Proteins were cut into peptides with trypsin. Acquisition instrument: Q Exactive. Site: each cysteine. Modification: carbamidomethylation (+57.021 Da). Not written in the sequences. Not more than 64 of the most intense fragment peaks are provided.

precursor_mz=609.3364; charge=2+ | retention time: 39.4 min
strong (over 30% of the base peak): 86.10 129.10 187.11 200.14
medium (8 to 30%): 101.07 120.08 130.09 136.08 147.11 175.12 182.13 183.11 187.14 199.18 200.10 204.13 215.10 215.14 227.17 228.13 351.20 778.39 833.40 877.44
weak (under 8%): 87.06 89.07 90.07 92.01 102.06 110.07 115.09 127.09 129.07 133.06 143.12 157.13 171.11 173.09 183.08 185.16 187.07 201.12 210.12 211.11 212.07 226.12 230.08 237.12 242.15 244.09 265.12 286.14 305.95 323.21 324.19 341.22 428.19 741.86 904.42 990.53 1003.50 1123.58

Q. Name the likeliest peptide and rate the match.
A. QVLVNNQAFGK
P(correct): 99%
Runners-up: none found

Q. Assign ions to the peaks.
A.
mz,ion
147.11,y(1)
204.13,y(2)
351.20,y(3)
778.39,y(7)
877.44,y(8)
990.53,y(9)
228.13,b(2)
341.22,b(3)
129.10,y(1)-18
130.09,y(1)-17
187.11,y(2)-17
210.12,b(2)-18
211.11,b(2)-17
323.21,b(3)-18
324.19,b(3)-17
101.07,a(1)
200.14,a(2)
200.10,int(QA)
428.19,int(NNQA)
86.10,imm(L/I)
87.06,imm(N)
120.08,imm(F)